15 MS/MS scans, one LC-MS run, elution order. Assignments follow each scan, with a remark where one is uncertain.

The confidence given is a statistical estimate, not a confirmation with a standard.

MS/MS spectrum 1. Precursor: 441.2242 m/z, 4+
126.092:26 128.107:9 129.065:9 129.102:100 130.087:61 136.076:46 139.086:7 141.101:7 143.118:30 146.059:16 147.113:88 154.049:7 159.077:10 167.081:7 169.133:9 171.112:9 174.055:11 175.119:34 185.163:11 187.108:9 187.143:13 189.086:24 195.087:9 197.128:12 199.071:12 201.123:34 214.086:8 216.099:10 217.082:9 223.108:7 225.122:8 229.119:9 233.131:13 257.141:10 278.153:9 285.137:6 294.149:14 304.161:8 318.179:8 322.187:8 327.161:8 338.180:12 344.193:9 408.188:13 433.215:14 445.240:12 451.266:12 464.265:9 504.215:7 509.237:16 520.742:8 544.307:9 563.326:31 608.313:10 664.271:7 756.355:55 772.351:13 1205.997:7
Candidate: FREWHHFLVTNM(+15.99)K selected as M+1
Confidence: 99%
Mods: oxidation on M12
Bond coverage: 8 of 12
Fragment annotation: y1-H2O+ = 129.102, y1-NH3+ = 130.087, y1+ = 147.113, y2+ = 294.149, y3-CH4SO+ = 344.193, y3+ = 408.188, b3+ = 433.215, y4-CH4SO+ = 445.240, y4+ = 509.237, b7++ = 520.742, y5-CH4SO+ = 544.307, y5+ = 608.313, b5+ = 756.355

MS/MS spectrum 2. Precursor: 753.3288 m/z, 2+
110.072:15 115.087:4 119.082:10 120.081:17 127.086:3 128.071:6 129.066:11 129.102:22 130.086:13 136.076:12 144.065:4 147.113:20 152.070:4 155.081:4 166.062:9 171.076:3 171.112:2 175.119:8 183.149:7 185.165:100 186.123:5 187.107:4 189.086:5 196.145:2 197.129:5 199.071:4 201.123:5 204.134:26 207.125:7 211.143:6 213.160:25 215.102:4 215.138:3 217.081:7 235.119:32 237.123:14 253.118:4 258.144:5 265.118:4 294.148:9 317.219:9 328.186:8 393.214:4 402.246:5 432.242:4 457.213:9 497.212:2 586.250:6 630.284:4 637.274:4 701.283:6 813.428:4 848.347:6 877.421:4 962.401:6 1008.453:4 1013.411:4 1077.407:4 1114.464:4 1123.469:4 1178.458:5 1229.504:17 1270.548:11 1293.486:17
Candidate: LVDTN(+0.98)NFDEYM(+15.99)K
Confidence: 90%
Not ruled out: LVDTNN(+0.98)FDEYM(+15.99)K, 5%
Mods: deamidation on N5 and oxidation on M11
Bond coverage: 10 of 11
Fragment annotation (best match): imm(F) = 120.081, y1-H2O+ = 129.102, y1-NH3+ = 130.086, imm(Y) = 136.076, y1+ = 147.113, a2+ = 185.165, VD-CO internal = 187.107, DT-CO internal = 189.086, DT-H2O internal = 199.071, b2+ = 213.160, VD internal = 215.102, DT internal = 217.081, y2+ = 294.148, b3+ = 328.186, y3-CH4SO+ = 393.214, y3+ = 457.213, y4+ = 586.250, y5+ = 701.283, y6+ = 848.347, y7+ = 962.401, y8+ = 1077.407, y9-CH4SO+ = 1114.464, y9+ = 1178.458, y10+ = 1293.486

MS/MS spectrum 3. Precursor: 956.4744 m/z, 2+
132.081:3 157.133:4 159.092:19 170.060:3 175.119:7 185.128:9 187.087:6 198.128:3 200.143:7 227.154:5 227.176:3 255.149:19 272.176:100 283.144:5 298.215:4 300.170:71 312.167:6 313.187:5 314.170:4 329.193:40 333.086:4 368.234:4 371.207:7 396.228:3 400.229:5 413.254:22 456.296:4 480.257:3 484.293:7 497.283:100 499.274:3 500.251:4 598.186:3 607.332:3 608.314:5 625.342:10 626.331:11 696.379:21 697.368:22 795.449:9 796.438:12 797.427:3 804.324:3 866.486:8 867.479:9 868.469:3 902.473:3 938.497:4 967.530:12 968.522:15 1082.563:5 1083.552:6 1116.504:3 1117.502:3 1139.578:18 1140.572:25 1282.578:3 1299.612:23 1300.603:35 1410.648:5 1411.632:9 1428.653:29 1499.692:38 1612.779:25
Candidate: WILAQ(+0.98)C(+57.02)GDTAVAQPAPGR
Confidence: 95%
Mods: deamidation on Q5 and carbamidomethylation on C6
Bond coverage: 15 of 17
Organism: Taeniopygia guttata
Fragment annotation: LA-CO internal = 157.133, imm(W) = 159.092, y1+ = 175.119, LA internal = 185.128, IL internal = 227.176, a2+ = 272.176, ILA internal = 298.215, b2+ = 300.170, y3-NH3+ = 312.167, LAQ(+0.98) internal = 314.170, y3+ = 329.193, C(+57.02)GD internal = 333.086, y4+ = 400.229, b3+ = 413.254, a4+ = 456.296, y5-NH3+ = 480.257, b4+ = 484.293, y5+ = 497.283, y6-NH3+ = 608.314, y6+ = 625.342, y7+ = 696.379, y8+ = 795.449, y9+ = 866.486, y10+ = 967.530, y11+ = 1082.563, b10+ = 1117.502, y12+ = 1139.578, y12+ iso1 = 1140.572, y13-NH3+ = 1282.578, y13+ = 1299.612, y14-H2O+ = 1410.648, y14-NH3+ = 1411.632, y14+ = 1428.653, y15+ = 1499.692, y16+ = 1612.779

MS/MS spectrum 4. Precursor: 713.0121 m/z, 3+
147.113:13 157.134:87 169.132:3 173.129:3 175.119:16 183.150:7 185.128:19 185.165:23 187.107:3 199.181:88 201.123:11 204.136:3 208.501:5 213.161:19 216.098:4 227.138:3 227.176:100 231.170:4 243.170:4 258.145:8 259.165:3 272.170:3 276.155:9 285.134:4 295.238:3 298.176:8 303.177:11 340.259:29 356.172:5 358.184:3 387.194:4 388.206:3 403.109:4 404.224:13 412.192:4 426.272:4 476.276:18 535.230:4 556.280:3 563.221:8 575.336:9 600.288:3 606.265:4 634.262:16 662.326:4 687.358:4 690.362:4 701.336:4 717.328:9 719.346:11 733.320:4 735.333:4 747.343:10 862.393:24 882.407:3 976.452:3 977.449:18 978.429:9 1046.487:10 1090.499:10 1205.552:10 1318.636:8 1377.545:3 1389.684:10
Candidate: AIYDFHALDIDGN(+0.98)DVSLEK selected as M+1
Confidence: 90%
Mods: deamidation on N13
Bond coverage: 11 of 18
Fragment annotation: y1+ = 147.113, a2+ = 157.134, b2+ = 185.128, y2-H2O+ = 258.145, y2+ = 276.155, FHA internal = 356.172, DGN(+0.98)D internal = 403.109, y4+ = 476.276, YDFH internal = 563.221, y5+ = 575.336, y6+ = 690.362, a6+ = 719.346, b6+ = 747.343, y17++ = 976.452, y9+ = 977.449, b9+ = 1046.487, y11+ = 1205.552, y12+ = 1318.636, y13+ = 1389.684

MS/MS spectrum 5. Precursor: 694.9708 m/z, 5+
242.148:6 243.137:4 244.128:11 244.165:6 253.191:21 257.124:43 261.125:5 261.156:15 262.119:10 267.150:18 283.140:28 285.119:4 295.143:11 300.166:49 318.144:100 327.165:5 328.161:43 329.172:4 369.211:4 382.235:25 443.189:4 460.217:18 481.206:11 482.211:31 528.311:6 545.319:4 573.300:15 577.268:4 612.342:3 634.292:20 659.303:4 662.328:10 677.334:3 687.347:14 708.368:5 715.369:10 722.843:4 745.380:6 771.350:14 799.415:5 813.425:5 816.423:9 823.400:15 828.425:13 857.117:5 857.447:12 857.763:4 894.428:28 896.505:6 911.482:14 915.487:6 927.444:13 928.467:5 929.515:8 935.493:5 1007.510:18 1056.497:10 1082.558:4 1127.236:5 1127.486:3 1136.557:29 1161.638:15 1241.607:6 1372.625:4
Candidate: GAAGAPTFNITAAITNKTIVLAMGKEGVHGGC(+57.02)VNK selected as M+2
Confidence: 80%
Fragment annotation: y2-NH3+ = 244.128, b4+ = 257.124, y2+ = 261.156, a5+ = 300.166, GAPT internal = 327.165, b5+ = 328.161, PTFN internal = 460.217, PTFNI internal = 573.300, y5+ = 577.268, y6+ = 634.292, y7+ = 771.350, y16++ = 828.425, y25+++ = 857.117, y25+++ iso1 = 857.447, y9+ = 927.444, y18++ = 935.493, y10+ = 1056.497, y12+ = 1241.607, y13+ = 1372.625

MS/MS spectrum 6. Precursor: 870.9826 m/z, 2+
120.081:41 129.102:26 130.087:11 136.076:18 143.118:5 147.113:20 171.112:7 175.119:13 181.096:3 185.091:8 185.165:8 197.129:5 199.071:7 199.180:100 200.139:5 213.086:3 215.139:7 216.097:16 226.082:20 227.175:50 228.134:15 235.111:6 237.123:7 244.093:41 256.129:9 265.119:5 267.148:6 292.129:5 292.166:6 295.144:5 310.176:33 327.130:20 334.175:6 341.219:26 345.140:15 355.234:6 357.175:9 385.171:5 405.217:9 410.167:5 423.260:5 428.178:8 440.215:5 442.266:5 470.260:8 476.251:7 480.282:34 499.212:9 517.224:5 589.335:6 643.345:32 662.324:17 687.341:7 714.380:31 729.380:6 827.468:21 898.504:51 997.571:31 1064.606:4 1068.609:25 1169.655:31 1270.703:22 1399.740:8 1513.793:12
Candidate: LINETTAVALAYGIYK selected as M+1
Confidence: 99%
Mods: none
Bond coverage: 14 of 15
Organism: Taeniopygia guttata
Fragment annotation: y1-H2O+ = 129.102, y1-NH3+ = 130.087, imm(Y) = 136.076, AV-CO internal = 143.118, y1+ = 147.113, AV internal = 171.112, a2+ = 199.180, IN-CO internal = 200.139, NE-CO internal = 216.097, NE-H2O internal = 226.082, b2+ = 227.175, IN internal = 228.134, NE internal = 244.093, AYG internal = 292.129, y2-H2O+ = 292.166, y2+ = 310.176, NET-H2O internal = 327.130, YGI internal = 334.175, b3+ = 341.219, NET internal = 345.140, AVAL internal = 355.234, INE internal = 357.175, y3+ = 423.260, a4+ = 442.266, b4+ = 470.260, y4+ = 480.282, y5+ = 643.345, y6+ = 714.380, y7+ = 827.468, y8+ = 898.504, y9+ = 997.571, y10+ = 1068.609, y11+ = 1169.655, y12+ = 1270.703, y13+ = 1399.740, y14+ = 1513.793

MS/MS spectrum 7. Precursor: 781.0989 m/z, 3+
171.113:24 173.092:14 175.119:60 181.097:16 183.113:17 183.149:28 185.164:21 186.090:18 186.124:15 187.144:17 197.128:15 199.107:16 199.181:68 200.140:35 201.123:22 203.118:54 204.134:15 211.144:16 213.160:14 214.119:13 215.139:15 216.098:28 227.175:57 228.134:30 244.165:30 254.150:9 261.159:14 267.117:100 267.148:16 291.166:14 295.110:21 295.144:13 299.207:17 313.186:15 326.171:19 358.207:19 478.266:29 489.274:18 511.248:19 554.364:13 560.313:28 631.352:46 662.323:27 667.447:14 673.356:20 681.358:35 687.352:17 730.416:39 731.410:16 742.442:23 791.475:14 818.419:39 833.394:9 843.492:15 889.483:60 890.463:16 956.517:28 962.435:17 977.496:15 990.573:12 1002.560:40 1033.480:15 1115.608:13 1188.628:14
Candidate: KGLIAAIC(+57.02)AGPTALLAHGIGYGSK selected as M+2
Confidence: 80%
Fragment annotation: b2+ = 186.124, y3+ = 291.166, b3+ = 299.207, b10++ = 478.266, y5+ = 511.248, b6+ = 554.364, b7+ = 667.447, y7+ = 681.358, y8+ = 818.419, y11+ = 1115.608

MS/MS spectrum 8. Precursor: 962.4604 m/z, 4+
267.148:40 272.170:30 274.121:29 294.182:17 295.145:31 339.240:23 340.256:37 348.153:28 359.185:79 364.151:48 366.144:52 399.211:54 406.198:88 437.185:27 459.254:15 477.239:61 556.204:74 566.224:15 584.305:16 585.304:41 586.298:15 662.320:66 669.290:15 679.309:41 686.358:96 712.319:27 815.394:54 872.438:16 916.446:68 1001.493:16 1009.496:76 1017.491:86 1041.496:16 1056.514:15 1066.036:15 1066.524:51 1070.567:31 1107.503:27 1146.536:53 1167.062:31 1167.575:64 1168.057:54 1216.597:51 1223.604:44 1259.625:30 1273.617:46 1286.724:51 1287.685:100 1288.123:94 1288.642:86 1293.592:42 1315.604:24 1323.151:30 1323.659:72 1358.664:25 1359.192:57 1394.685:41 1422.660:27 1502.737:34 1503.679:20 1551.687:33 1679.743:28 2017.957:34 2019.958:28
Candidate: IEYAMAYSQAAAGALSDIPLKQEEFETTETSVSHR selected as M+3
Confidence: 50%
Not ruled out: IEYAMAYSQ(+0.98)AAAGALSDIPLKQEEFETTETSVSHR selected as M+2, 45%
Organism: Taeniopygia guttata
Fragment annotation (best match): AMA internal = 274.121, PLK internal = 339.240, EYA internal = 364.151, YAM internal = 366.144, y3+ = 399.211, b3+ = 406.198, YAMA internal = 437.185, b4+ = 477.239, y5+ = 585.304, b6+ = 679.309, y6+ = 686.358, y7+ = 815.394, y8+ = 916.446, y28+++ = 1001.493, y17++ = 1009.496, y9+ = 1017.491, y18++ = 1066.036, y10+ = 1146.536, y20++ = 1167.062, y21++ = 1223.604, y11+ = 1293.592, y24++ = 1323.151, y24++ iso1 = 1323.659, y25++ = 1358.664, y12+ = 1422.660, y13+ = 1551.687, y14+ = 1679.743, y17+ = 2017.957, b20-NH3+ = 2019.958

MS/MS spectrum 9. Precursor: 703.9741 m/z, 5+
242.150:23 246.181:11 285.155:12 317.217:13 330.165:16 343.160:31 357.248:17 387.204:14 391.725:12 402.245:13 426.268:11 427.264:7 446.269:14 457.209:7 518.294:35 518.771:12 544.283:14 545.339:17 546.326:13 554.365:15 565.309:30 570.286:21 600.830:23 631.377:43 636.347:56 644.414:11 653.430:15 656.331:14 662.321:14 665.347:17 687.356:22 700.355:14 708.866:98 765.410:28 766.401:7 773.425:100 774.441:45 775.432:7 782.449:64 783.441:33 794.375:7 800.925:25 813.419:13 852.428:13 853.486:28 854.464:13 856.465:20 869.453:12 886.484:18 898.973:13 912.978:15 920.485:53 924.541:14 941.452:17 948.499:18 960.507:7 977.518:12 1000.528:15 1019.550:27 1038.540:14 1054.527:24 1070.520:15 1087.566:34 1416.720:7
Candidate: KVM(+15.99)AALSNAVKNLDN(+0.98)LSQALSELSNLHAYNLR selected as M+1
Confidence: 25%
Not ruled out: KVM(+15.99)AALSNAVKN(+0.98)LDNLSQALSELSNLHAYNLR selected as M+1, 25%; KVM(+15.99)AALSNAVKNLDNLSQALSELSNLHAYNLR selected as M+2, 20%; KVM(+15.99)AALSN(+0.98)AVKNLDNLSQALSELSNLHAYNLR selected as M+1, 10%
Organism: Taeniopygia guttata
Fragment annotation (best match): NAV internal = 285.155, LSE internal = 330.165, NLD internal = 343.160, y6++ = 387.204, y3+ = 402.245, y9++ = 544.283, y4+ = 565.309, y10++ = 600.830, y5+ = 636.347, y11-H2O++ = 656.331, y11++ = 665.347, precursor-NH3^5 = 700.355, y12++ = 708.866, y13++ = 765.410, y14++ = 800.925, b8-H2O+ = 813.419, y7-NH3+ = 869.453, y7+ = 886.484, b27+++ = 960.507, y8+ = 1000.528, b29+++ = 1038.540, y9-NH3+ = 1070.520, y9+ = 1087.566, y12+ = 1416.720

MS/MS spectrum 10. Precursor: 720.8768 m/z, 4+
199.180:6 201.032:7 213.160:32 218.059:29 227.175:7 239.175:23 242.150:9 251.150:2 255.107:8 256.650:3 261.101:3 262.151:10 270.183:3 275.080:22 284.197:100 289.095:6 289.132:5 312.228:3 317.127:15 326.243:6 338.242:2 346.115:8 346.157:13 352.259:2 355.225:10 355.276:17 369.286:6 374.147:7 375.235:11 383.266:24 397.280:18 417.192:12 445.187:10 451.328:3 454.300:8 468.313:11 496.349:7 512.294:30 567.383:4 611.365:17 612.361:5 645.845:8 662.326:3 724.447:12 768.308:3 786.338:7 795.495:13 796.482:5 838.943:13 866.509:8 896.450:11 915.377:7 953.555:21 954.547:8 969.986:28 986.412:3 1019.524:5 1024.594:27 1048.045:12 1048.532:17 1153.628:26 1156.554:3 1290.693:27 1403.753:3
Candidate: VALVLAGC(+57.02)GVFDGSEIHEASAALVHLSR selected as M+2
Confidence: 99%
Mods: carbamidomethylation on C8
Bond coverage: 21 of 27
Organism: Taeniopygia guttata
Fragment annotation: LV internal = 213.160, GC(+57.02) internal = 218.059, y6+++ = 242.150, IH internal = 251.150, y4++ = 256.650, y2+ = 262.151, GC(+57.02)G internal = 275.080, b3+ = 284.197, AGC(+57.02) internal = 289.095, C(+57.02)GV internal = 317.127, LVL internal = 326.243, AGC(+57.02)G internal = 346.115, GC(+57.02)GV internal = 374.147, y3+ = 375.235, b4+ = 383.266, ALVL internal = 397.280, b5+ = 496.349, y4+ = 512.294, b6+ = 567.383, y5+ = 611.365, y12++ = 645.845, y6+ = 724.447, y7+ = 795.495, y16++ = 838.943, y8+ = 866.509, y17++ = 896.450, y9+ = 953.555, y18++ = 969.986, y19++ = 1019.524, y10+ = 1024.594, y20++ = 1048.045, y11+ = 1153.628, y22++ = 1156.554, y12+ = 1290.693, y13+ = 1403.753

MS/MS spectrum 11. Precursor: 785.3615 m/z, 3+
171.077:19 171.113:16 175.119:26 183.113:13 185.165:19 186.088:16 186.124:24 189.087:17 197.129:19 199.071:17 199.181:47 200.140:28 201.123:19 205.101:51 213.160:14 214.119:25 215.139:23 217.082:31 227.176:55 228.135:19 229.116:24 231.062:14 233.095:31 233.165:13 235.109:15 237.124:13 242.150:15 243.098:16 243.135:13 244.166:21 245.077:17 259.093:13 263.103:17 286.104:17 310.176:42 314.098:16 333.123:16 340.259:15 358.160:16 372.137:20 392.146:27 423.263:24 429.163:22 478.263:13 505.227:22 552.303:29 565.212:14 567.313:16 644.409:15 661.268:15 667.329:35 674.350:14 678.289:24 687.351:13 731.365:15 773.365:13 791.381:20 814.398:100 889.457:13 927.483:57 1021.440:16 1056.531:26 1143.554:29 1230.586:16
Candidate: TMANM(+15.99)LIDDTSSEIFDELYK selected as M+2
Confidence: 95%
Mods: oxidation on M5
Bond coverage: 14 of 19
Organism: Taeniopygia guttata
Fragment annotation: a2+ = 205.101, b2+ = 233.095, y2+ = 310.176, ANM(+15.99) internal = 333.123, DEL internal = 358.160, FDE internal = 392.146, y3+ = 423.263, EIFD internal = 505.227, y4+ = 552.303, b5+ = 565.212, b6-NH3+ = 661.268, y5+ = 667.329, b6+ = 678.289, b7-H2O+ = 773.365, b7+ = 791.381, y6+ = 814.398, y7+ = 927.483, b9+ = 1021.440, y8+ = 1056.531, y9+ = 1143.554, y10+ = 1230.586

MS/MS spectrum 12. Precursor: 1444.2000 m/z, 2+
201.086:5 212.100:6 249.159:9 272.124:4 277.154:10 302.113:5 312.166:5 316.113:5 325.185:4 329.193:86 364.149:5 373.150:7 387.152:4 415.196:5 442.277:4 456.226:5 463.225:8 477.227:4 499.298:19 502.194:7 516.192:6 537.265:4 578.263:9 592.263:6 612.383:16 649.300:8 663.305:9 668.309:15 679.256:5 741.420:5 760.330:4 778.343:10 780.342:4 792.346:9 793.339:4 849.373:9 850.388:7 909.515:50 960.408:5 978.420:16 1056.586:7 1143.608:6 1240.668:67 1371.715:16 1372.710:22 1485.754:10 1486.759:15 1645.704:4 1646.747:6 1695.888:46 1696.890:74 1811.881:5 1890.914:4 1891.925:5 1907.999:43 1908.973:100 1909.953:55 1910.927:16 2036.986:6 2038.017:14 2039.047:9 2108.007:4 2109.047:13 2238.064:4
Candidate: YLWDAEAEPDPLN(+0.98)MPSFPAELGLPGR selected as M+1
Confidence: 75%
Not ruled out: YLWDAEAEPDPLNMPSFPAELGLPGR selected as M+2, 15%
Organism: Taeniopygia guttata
Fragment annotation (best match): AE internal = 201.086, a2+ = 249.159, AEA internal = 272.124, b2+ = 277.154, WD internal = 302.113, y3-NH3+ = 312.166, DAE internal = 316.113, GLPG internal = 325.185, y3+ = 329.193, WDA internal = 373.150, DAEA internal = 387.152, LWD internal = 415.196, y4+ = 442.277, b3+ = 463.225, y5+ = 499.298, WDAE internal = 502.194, b4+ = 578.263, y6+ = 612.383, b5+ = 649.300, y7+ = 741.420, b6-H2O+ = 760.330, b6+ = 778.343, b7+ = 849.373, y9+ = 909.515, b8-H2O+ = 960.408, b8+ = 978.420, y10+ = 1056.586, y11+ = 1143.608, y12+ = 1240.668, y13+ = 1371.715, y13+ iso1 = 1372.710, y14+ = 1486.759, y16+ = 1696.890, y17+ = 1811.881, y18-H2O+ = 1890.914, y18-NH3+ = 1891.925, y18+ = 1908.973, y19+ = 2038.017, y20+ = 2109.047, y21+ = 2238.064

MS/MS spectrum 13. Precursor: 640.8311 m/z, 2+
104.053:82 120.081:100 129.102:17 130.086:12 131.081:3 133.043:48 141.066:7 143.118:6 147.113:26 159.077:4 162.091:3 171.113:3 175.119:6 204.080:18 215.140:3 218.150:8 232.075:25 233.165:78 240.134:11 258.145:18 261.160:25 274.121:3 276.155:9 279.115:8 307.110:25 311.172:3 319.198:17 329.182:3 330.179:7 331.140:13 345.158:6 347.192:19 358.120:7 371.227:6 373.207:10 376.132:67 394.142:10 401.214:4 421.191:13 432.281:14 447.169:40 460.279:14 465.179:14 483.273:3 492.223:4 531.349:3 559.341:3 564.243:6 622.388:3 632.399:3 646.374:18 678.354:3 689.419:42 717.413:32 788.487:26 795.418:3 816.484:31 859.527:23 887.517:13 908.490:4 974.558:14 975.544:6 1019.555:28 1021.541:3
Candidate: (+27.99)-FMSAVASVLAEK
Confidence: 90%
Mods: formylation on the N-terminus
Bond coverage: 10 of 11
Organism: Taeniopygia guttata
Fragment annotation: imm(M) = 104.053, imm(F) = 120.081, y1-H2O+ = 129.102, y1-NH3+ = 130.086, SA-CO internal = 131.081, SA-H2O internal = 141.066, AV-CO internal = 143.118, y1+ = 147.113, SA internal = 159.077, AV internal = 171.113, y2-H2O+ = 258.145, y2+ = 276.155, a2+ = 279.115, b2+ = 307.110, y3-H2O+ = 329.182, y3+ = 347.192, ASVL internal = 371.227, b3-H2O+ = 376.132, b3+ = 394.142, b4-H2O+ = 447.169, y4+ = 460.279, b4+ = 465.179, y5+ = 559.341, b5+ = 564.243, y6+ = 646.374, y7+ = 717.413, y8+ = 816.484, y9+ = 887.517, y10+ = 974.558

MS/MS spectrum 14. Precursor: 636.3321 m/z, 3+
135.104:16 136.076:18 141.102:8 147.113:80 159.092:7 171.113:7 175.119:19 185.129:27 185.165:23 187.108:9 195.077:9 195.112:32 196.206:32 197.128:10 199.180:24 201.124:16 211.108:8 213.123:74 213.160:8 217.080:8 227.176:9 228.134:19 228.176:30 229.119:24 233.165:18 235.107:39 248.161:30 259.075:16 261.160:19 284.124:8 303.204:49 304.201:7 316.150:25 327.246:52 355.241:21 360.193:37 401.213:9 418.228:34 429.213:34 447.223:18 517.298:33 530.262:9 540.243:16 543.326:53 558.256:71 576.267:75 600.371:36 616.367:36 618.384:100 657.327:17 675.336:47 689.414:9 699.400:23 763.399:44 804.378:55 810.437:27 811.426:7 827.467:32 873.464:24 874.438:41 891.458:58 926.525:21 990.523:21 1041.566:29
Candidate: (+42.01)-LGFSEVELVQM(+15.99)VVDGVK
Confidence: 90%
Mods: acetylation on the N-terminus and oxidation on M11
Bond coverage: 14 of 16
Fragment annotation: y1+ = 147.113, a2+ = 185.129, LV-CO internal = 185.165, b2-H2O+ = 195.112, EV-CO internal = 201.124, EV-H2O internal = 211.108, b2+ = 213.123, LV internal = 213.160, SE internal = 217.080, VQ internal = 228.134, EV internal = 229.119, FS internal = 235.107, y3+ = 303.204, SEV internal = 316.150, b3+ = 360.193, y4+ = 418.228, b4-H2O+ = 429.213, b4+ = 447.223, y5+ = 517.298, b5-H2O+ = 558.256, b5+ = 576.267, y6+ = 616.367, b6-H2O+ = 657.327, b6+ = 675.336, y7-CH4SO+ = 699.400, y7+ = 763.399, b7+ = 804.378, y8-CH4SO+ = 827.467, y8-NH3+ = 874.438, y8+ = 891.458, y9-CH4SO+ = 926.525, y9+ = 990.523

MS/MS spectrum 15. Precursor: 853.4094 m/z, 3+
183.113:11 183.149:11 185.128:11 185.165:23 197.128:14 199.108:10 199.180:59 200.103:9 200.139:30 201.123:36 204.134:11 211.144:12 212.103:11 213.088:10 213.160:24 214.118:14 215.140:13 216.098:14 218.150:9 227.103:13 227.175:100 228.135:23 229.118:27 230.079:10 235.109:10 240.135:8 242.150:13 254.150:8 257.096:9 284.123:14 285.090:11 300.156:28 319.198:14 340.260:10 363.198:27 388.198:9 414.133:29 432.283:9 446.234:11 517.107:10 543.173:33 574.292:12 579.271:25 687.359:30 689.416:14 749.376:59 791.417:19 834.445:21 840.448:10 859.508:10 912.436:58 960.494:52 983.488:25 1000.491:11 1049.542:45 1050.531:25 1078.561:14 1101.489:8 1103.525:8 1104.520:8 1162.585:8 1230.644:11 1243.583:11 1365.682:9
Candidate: LDAISDEELDMLDLAYGLTDTSR selected as M+2
Confidence: 90%
Mods: none
Bond coverage: 8 of 22
Organism: Taeniopygia guttata
Fragment annotation: a2+ = 201.123, b2+ = 229.118, b3+ = 300.156, y3+ = 363.198, y5+ = 579.271, y7+ = 749.376, y8+ = 912.436, y9+ = 983.488, y10-H2O+ = 1078.561, b10+ = 1101.489

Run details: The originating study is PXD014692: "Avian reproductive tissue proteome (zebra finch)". The origin of the sample is Taeniopygia guttata. The study characterises the germline-restricted chromosome (GRC) of the zebra finch and tests whether GRC-linked gene paralogs are translated. Testes from seven males and ovaries from two females were analysed by gel-fractionated shotgun proteomics, searching for peptides specific to GRC-linked versus autosomal paralogs. Sample details: run type: fraction series; extract: RIPA buffer protein extract, SDS-PAGE in-gel tryptic digest. For digestion, trypsin was used. Note that the data were acquired on Q Exactive with HCD fragmentation.